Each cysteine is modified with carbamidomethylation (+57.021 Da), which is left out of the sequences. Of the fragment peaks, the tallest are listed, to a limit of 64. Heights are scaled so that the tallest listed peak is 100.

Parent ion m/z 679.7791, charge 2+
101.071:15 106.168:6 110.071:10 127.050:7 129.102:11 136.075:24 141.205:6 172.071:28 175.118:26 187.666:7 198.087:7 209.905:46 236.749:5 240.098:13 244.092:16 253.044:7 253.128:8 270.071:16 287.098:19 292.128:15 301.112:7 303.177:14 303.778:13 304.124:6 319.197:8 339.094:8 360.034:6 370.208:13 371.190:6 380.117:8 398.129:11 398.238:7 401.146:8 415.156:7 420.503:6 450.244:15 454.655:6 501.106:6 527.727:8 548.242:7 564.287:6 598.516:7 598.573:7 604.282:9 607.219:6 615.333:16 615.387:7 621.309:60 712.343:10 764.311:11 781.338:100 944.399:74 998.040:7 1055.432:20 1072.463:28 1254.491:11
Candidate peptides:
  NGDQYCGNFQR - 0.99
Precursor error: -2.4 ppm
Explained intensity: 62%
Protein: SH3 domain-binding glutamic acid-rich-like protein (LOC116303176, A0A6P8INB4)
Position in protein: 67-77
Cleavage: one end was not made by the enzyme
Labelled peaks:
- 175.118: y1
- 303.177: y2
- 450.244: y3
- 564.287: y4
- 621.309: y5
- 781.338: y6
- 944.399: y7
- 1072.463: y8
- 172.071: b2
- 287.098: b3
- 415.156: b4
- 604.282: y5-NH3
- 764.311: y6-NH3
- 1055.432: y8-NH3
- 270.071: b3-NH3
- 398.129: b4-NH3
- 244.092: int(DQ)
- 292.128: int(QY)
- 301.112: int(GDQ)
- 101.071: imm. Q
- 136.075: imm. Y

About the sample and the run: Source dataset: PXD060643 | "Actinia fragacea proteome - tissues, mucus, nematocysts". Organism of origin: Actinia fragacea. Conditions of this sample: extract: SDT buffer protein extract, trypsin digest. The peptides come from proteins digested with trypsin. The instrument in this experiment was Q Exactive HF; ions were fragmented by HCD.